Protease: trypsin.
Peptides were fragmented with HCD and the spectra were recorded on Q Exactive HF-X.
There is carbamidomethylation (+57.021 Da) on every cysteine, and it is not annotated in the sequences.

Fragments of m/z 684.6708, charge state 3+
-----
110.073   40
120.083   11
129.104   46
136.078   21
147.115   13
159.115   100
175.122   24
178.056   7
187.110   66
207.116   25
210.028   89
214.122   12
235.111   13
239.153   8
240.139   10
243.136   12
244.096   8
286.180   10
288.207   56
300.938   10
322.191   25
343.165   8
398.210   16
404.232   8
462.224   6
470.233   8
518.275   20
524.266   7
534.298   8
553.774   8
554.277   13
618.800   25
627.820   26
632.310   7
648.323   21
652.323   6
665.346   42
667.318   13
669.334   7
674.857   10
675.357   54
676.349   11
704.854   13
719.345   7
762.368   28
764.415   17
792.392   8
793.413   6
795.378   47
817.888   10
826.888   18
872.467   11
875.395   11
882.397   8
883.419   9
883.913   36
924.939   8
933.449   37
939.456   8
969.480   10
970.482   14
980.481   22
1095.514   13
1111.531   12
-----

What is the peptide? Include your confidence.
{"SVVNEN(deam)ANKDSEVFNTQR": 0.98}

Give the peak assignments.
  120.083 immonium F
  159.115 a2
  175.122 y1
  187.110 b2
  214.122 int VN
  244.096 int NE
  286.180 b3
  343.165 int VNE
  404.232 y3
  470.233 b9-H2O²⁺
  518.275 y4
  648.323 y5-NH3
  665.346 y5
  669.334 y11²⁺
  704.854 y12²⁺
  762.368 y13²⁺
  764.415 y6
  817.888 y14-H2O²⁺
  826.888 y14²⁺
  883.913 y15²⁺
  924.939 y16-NH3²⁺
  933.449 y16²⁺
  939.456 b9-H2O
  1095.514 y9